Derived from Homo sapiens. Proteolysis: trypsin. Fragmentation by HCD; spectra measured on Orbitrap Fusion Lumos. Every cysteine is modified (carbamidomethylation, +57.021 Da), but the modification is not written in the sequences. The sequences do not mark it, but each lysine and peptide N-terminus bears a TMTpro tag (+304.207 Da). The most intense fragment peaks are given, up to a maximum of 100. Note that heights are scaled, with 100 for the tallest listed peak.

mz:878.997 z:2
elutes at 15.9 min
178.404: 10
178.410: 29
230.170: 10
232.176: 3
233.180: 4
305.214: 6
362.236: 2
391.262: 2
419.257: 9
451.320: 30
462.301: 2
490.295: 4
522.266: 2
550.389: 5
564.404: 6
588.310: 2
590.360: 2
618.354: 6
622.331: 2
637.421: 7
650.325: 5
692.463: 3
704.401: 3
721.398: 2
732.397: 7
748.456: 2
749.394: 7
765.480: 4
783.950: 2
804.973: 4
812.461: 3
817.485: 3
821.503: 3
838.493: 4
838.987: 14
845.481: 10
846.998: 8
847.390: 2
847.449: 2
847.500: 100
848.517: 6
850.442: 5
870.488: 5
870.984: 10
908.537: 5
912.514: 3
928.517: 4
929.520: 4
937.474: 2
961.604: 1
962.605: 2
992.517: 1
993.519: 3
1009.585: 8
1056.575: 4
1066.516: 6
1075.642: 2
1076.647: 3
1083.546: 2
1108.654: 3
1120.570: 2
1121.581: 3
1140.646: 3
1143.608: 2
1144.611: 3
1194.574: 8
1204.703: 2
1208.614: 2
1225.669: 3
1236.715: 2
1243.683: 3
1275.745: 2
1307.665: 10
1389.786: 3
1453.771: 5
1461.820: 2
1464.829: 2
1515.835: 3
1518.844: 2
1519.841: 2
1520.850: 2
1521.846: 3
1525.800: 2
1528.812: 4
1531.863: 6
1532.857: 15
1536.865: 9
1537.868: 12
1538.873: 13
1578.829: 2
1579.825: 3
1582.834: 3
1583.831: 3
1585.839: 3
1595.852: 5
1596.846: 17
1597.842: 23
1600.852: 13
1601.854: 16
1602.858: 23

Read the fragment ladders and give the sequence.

The precursor at m/z 878.997, charge 2+, has a neutral mass of 1755.979 Da.

Take water plus a proton (19.018) as the start and read the y series from the C-terminus:
y1 451.320: +432.302 = K(+304.21)
y2 550.389: +99.069 = V
y3 637.421: +87.032 = S
y4 765.480: +128.059 = Q
y5 912.514: +147.034 = M(+15.99)
The last y ion falls 844.47 short of MH+, which corresponds to an unread stretch

Reading the b ions from the N-terminus, with a proton (1.007) as the start:
b1 419.257: +418.250 = N with the terminal +304.21
b2 490.295: +71.038 = A
b3 618.354: +128.059 = Q
b4 732.397: +114.043 = N
b5 845.481: +113.084 = L/I
b6 992.517: +147.036 = M(+15.99)
b7 1120.570: +128.053 = Q
From the end of the b ladder to the whole peptide (MH+, less water): 618.41 = an unread stretch

The peptide NAQNLM(ox)QSVK is the match, with a theoretical mass of 1755.980 Da. Telling L from I takes more than these masses.

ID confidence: 99%
Ions assigned: 451.320 (y1), 550.389 (y2), 637.421 (y3), 765.480 (y4), 912.514 (y5), 419.257 (b1), 490.295 (b2), 618.354 (b3), 732.397 (b4), 845.481 (b5), 992.517 (b6), 1120.570 (b7), 748.456 (y4-NH3), 848.517 (y5-CH4SO), 961.604 (y6-CH4SO), 1075.642 (y7-CH4SO), 928.517 (b6-CH4SO), 1056.575 (b7-CH4SO), 1143.608 (b8-CH4SO), 391.262 (a1), 462.301 (a2), 590.360 (a3), 704.401 (a4), 817.485 (a5), 846.998 (p-CH4SO²⁺), 870.488 (p-NH3²⁺), 305.214 (cleaved tag), 870.984 (p-NH3²⁺ iso1), 929.520 (b6-CH4SO iso1), 1076.647 (y7-CH4SO iso1)